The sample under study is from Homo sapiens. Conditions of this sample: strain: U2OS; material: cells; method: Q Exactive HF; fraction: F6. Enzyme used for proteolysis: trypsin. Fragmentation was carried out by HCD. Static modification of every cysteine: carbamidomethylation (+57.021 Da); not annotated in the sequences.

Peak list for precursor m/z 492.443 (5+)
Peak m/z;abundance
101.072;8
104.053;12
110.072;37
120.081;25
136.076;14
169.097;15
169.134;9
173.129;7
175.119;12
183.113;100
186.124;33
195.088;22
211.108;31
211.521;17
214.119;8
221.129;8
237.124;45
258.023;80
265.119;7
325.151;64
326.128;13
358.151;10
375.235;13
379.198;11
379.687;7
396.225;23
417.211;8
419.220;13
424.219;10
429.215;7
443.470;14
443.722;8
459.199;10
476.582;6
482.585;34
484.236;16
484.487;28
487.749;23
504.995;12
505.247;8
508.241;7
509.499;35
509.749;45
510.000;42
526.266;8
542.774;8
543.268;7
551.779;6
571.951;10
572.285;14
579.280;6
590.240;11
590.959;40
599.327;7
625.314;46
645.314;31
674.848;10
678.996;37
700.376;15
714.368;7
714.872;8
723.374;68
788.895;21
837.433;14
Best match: [-17.0265]-QVNVTYGHMPVFQHHTSHTVR, secure, 99%
Monoisotopic mass: 2457.1760 Da | Share of listed intensity explained: 71% | Cleavages seen: 17 of 20 | Protein match: Zinc finger protein 565 (ZNF565, Q8N9K5) | Location: 177-197 | Taxon: Homo sapiens | Order not shown by the fragments: Q1-V2, S17-H18, T19-V20
Peaks accounted for: 101.072 -> imm. Q, 104.053 -> imm. M, 110.072 -> imm. H, 120.081 -> imm. F, 136.076 -> imm. Y, 175.119 -> y1, 183.113 -> a2, 186.124 -> VN-CO internal, 195.088 -> GH internal, 211.108 -> b2, 214.119 -> VN internal, 237.124 -> TY-CO internal, 265.119 -> TY internal, 325.151 -> b3, 326.128 -> GHM internal, 358.151 -> YGH internal, 375.235 -> y3, 396.225 -> a4, 417.211 -> y10^3, 419.220 -> y7^2, 424.219 -> b4, 459.199 -> TYGH internal, 482.585 -> y12^3, 487.749 -> y8^2, 508.241 -> b5-NH3, 526.266 -> y13^3, 542.774 -> y9-H2O^2, 543.268 -> y9-NH3^2, 551.779 -> y9^2, 571.951 -> y14^3, 572.285 -> y14^3 isotope, 590.959 -> y15^3, 599.327 -> y5, 625.314 -> y10^2, 645.314 -> y16^3, 674.848 -> y11^2, 678.996 -> y17^3, 700.376 -> y6, 714.368 -> y12-H2O^2, 714.872 -> y12-H2O^2 isotope, 723.374 -> y12^2, 788.895 -> y13^2, 837.433 -> y7